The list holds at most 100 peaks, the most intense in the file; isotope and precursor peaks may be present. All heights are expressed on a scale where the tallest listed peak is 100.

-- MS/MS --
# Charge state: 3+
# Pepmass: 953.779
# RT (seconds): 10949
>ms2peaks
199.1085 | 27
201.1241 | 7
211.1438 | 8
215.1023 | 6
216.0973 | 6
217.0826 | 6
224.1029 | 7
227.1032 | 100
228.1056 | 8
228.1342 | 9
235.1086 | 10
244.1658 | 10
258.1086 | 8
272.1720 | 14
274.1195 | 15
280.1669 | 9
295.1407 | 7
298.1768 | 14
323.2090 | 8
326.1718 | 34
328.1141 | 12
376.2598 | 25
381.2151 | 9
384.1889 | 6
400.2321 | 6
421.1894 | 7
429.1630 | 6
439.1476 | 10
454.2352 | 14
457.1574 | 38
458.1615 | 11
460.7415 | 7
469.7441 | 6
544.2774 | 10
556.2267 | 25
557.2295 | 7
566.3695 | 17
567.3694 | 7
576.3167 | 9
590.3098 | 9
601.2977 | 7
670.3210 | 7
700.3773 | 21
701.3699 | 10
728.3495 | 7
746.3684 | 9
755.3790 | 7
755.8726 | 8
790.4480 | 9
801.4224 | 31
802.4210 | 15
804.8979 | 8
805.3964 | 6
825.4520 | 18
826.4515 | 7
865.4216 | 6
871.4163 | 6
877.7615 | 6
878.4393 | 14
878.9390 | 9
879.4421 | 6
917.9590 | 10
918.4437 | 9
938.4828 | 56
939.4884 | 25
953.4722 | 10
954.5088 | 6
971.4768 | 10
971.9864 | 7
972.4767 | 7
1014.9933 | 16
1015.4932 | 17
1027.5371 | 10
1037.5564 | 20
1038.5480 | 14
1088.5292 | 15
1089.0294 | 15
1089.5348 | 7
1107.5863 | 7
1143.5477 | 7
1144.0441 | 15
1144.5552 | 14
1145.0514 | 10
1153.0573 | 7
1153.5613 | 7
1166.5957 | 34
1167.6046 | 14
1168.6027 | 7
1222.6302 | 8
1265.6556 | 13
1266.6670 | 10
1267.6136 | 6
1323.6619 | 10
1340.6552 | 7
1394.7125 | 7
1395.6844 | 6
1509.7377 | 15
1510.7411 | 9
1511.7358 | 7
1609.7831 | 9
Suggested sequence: no peptide assigned

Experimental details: enzyme=trypsin. Instrument used: Q Exactive HF. Fragmentation used: HCD.